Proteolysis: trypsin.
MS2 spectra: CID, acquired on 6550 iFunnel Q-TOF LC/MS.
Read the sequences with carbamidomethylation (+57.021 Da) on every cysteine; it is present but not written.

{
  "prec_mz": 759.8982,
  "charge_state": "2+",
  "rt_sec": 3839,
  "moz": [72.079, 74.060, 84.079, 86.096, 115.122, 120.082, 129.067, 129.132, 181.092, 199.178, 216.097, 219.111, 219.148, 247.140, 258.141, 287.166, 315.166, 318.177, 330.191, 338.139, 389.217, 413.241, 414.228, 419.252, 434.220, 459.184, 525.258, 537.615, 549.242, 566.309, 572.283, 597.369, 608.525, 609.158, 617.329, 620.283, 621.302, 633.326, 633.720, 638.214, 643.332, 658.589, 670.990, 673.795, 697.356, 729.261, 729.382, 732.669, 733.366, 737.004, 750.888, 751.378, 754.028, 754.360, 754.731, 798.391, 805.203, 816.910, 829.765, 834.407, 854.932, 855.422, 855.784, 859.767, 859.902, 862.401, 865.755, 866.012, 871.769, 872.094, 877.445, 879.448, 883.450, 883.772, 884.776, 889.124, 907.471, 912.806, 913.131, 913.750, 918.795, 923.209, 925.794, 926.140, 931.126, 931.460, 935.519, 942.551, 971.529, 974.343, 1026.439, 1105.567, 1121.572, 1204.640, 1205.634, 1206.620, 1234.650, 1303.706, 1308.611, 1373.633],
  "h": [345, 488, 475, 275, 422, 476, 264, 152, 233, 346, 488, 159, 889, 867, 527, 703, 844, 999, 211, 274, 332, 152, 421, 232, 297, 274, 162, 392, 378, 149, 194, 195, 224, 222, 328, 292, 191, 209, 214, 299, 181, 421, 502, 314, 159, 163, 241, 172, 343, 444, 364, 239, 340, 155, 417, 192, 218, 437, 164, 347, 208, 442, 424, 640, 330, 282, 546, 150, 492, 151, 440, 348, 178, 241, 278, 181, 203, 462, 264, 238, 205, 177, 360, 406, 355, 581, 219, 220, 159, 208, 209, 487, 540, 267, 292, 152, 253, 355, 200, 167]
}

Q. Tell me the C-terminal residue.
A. The residue is arginine (R).

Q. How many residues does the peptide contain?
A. 14 residues.

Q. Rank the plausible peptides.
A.
1) TNVVGTLTLADVCR	99%

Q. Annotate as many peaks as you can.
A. y3+ 434.220, y4+ 549.242, y5+ 620.283, y6+ 733.366, y7+ 834.407, y10+ 1105.567, y11+ 1204.640, y12+ 1303.706, b2+ 216.097, b3+ 315.166, b4+ 414.228, a1+ 74.060, a3+ 287.166, precursor-H2O++ 750.888, precursor-NH3++ 751.378, imm(V) 72.079, imm(L/I) 86.096, y11+ isotope 1205.634

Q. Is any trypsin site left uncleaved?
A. There are none.

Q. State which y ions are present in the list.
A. y3, y4, y5, y6, y7, y10, y11 and y12.